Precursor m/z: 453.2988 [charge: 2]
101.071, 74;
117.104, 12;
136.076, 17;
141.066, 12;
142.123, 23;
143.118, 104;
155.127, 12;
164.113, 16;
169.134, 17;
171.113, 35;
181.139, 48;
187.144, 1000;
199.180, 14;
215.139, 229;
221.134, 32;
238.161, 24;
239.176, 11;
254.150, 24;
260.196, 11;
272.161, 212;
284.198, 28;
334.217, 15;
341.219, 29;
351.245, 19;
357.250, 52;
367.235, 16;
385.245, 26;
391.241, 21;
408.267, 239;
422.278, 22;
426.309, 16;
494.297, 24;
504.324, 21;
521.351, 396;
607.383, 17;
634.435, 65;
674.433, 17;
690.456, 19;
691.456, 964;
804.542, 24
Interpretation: TLGILGLGR(+6.02) (tentative); or TLGIIGLGR(+6.02) (doubtful)
Neutral mass: 904.583 Da
Labelled peaks under the best match: 181.14 (y1 +R(+6.02)), 238.16 (y2 +G), 351.25 (y3 +L), 408.27 (y4 +G), 521.35 (y5 +L), 634.44 (y6 +I), 691.46 (y7 +G), 804.54 (y8 +L), 215.14 (b2 +TL), 272.16 (b3 +G), 385.25 (b4 +I), 164.11 (y1-NH3), 221.13 (y2-NH3), 334.22 (y3-NH3), 391.24 (y4-NH3), 504.32 (y5-NH3), 674.43 (y7-NH3), 254.15 (b3-H2O), 367.24 (b4-H2O), 187.14 (a2), 357.25 (a4), 143.12 (int LG-CO), 171.11 (int LG), 284.20 (int LGI), 341.22 (int GILG)

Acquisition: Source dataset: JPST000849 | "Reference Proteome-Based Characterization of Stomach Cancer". Taxonomy: Homo sapiens. Sample conditions: strain: SNU-1; material: cells; health: stomach cancer; fraction: fraction 7. Digestion: trypsin. Instrument used: Q Exactive. Fragmentation used: HCD.